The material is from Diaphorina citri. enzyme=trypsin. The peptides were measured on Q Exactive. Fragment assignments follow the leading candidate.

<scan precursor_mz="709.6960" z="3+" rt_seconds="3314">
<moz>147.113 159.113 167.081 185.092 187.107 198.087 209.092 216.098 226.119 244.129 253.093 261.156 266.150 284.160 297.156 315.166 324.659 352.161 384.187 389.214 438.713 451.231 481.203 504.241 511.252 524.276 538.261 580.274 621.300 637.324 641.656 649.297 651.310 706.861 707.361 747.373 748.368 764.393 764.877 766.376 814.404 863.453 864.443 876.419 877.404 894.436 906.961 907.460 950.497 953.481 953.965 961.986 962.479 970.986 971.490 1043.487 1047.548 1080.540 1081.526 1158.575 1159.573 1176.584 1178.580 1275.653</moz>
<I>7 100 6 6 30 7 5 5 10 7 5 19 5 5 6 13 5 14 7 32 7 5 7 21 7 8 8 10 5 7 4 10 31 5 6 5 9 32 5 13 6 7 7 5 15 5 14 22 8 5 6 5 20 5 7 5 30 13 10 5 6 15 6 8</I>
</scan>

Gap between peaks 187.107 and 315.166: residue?
They sit 128.059 apart, and that matches glutamine (Q) (residue mass 128.059).

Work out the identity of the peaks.
147.113 → y1 +K
261.156 → y2 +N
389.214 → y4 +GA
504.241 → y5 +D
651.310 → y6 +F
764.393 → y7 +L
863.453 → y8 +V
950.497 → y9 +S
1047.548 → y10 +P
524.276 → y10++
1176.584 → y11 +E
1275.653 → y12 +V
706.861 → y13++ +H
906.961 → y17++
970.986 → y18++ +Q
187.107 → b2 +SV
315.166 → b3 +Q
1080.540 → b10
244.129 → y2-NH3
747.373 → y7-NH3
1158.575 → y11-H2O
961.986 → y18-H2O++
962.479 → y18-NH3++
297.156 → b3-H2O
384.187 → b4-H2O
1159.573 → b11-H2O
159.113 → a2
167.081 → int PS-H2O
185.092 → int PS
198.087 → int QS-H2O
216.098 → int QS
253.093 → int DH
266.150 → int PSV-H2O
284.160 → int PSV
352.161 → int VDH
451.231 → int VVDH
481.203 → int DHVE
707.361 → y13++ M+1
907.460 → y17++ M+1
971.490 → y18++ M+1

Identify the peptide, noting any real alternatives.
* SVQSVVDHVEPSVLFDGANK, 99%

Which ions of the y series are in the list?
y1, y2, y4, y5, y6, y7, y8, y9, y10, y11, y12, y13, y17 and y18.